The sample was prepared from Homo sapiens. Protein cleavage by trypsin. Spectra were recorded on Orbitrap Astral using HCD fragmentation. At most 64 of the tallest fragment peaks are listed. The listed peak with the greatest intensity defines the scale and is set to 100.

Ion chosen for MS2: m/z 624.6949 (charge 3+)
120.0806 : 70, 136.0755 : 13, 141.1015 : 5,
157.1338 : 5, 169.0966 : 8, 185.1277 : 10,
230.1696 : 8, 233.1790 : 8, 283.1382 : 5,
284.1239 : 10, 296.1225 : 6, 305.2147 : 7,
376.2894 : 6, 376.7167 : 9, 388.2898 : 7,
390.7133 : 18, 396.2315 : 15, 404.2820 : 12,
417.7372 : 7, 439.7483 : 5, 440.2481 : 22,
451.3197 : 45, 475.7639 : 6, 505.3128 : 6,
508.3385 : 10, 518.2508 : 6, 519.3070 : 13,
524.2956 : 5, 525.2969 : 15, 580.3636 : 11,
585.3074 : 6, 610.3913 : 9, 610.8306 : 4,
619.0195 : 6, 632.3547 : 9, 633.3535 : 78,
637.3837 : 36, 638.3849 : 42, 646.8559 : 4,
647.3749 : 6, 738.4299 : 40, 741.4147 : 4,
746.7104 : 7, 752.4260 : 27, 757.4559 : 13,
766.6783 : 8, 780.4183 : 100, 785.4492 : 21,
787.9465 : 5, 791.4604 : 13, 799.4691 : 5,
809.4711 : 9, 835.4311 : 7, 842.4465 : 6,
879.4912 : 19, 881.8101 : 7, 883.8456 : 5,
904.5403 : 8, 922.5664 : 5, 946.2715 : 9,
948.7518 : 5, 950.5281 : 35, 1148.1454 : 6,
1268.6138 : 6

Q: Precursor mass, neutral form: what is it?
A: 1871.063 Da; that is (m/z − 1.00728) times 3.

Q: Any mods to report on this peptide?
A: Yes. Modification list: a TMTpro tag on the N-terminus and a TMTpro tag on K12.

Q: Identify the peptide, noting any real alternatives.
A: [+304.2071]-VDNFVALATGEK[+304.2071]
Certainty: 0.99

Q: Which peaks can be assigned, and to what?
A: 120.08 immonium F | 157.13 internal-AL-CO | 185.13 internal-AL | 305.21 cleaved tag | 376.29 a1 | 396.23 y5-H2O^2+ | 404.28 b1 | 451.32 y1 | 519.31 b2 | 580.36 y2 | 619.02 parent-NH3^3+ | 633.35 b3 | 637.38 y3 | 738.43 y4 | 752.43 a4 | 780.42 b4 | 791.46 y5-H2O | 809.47 y5 | 879.49 b5 | 904.54 y6-H2O | 950.53 b6

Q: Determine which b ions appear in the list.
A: b1, b2, b3, b4, b5 and b6.

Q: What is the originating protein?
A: Peptidyl-prolyl cis-trans isomerase B (PPIB, P23284), residues 73 to 84.

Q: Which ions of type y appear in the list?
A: y1, y2, y3, y4 and y5.

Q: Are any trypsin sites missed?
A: No, none.